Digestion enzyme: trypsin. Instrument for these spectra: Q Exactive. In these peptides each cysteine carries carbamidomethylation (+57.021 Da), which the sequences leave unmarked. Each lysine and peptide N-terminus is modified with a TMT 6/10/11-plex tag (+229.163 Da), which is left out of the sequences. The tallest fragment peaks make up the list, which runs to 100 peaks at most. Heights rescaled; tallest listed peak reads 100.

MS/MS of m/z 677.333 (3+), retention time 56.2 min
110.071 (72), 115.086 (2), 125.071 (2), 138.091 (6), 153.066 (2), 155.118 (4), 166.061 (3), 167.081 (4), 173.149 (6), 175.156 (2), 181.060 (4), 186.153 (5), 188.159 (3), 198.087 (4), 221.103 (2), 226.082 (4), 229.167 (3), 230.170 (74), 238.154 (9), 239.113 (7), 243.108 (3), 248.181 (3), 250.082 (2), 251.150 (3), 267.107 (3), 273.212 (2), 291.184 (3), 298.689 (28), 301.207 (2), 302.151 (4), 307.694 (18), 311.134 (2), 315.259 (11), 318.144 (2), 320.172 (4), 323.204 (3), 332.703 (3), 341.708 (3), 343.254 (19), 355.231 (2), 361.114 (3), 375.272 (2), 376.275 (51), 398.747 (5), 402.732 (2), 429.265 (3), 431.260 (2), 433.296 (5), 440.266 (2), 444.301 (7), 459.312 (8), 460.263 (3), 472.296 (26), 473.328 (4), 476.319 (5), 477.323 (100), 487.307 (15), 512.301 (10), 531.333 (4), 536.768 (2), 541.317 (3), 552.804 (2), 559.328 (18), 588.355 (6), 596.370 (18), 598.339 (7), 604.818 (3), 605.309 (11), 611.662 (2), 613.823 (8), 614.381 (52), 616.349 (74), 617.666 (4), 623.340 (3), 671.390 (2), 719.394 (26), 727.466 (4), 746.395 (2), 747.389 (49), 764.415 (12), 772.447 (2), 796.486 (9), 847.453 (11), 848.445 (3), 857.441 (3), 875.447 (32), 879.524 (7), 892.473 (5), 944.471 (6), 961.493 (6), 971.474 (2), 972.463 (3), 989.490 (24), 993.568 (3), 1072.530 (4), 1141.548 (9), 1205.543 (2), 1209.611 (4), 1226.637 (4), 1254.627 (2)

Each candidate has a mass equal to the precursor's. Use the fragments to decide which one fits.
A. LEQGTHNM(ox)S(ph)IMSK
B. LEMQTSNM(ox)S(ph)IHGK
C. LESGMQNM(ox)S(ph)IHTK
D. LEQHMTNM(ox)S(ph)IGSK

C fits best. Looking at matched b and y ions, we get 3 for A, 4 for B, 12 for C and 3 for D.

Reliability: high, 99%
Fragment ions:
- 110.071: imm(H)
- 221.103: internal HT-H2O
- 230.170: tag ion
- 239.113: internal HT
- 243.108: internal QN
- 251.150: internal IH
- 298.689: y3-H2O++
- 307.694: y3++
- 315.259: a1
- 343.254: b1
- 355.231: y4-H2O++
- 376.275: y1
- 398.747: y5-H3PO4++
- 444.301: a2
- 459.312: y2-H2O
- 472.296: b2
- 477.323: y2
- 531.333: a3
- 541.317: b3-H2O
- 559.328: b3
- 588.355: a4
- 596.370: y3-H2O
- 598.339: b4-H2O
- 614.381: y3
- 616.349: b4
- 719.394: a5
- 727.466: y4
- 747.389: b5
- 796.486: y5-H3PO4
- 847.453: a6
- 857.441: b6-H2O
- 875.447: b6
- 961.493: a7
- 971.474: b7-H2O
- 972.463: b7-NH3
- 989.490: b7
- 1072.530: b8-CH4SO
- 1205.543: b9-H3PO4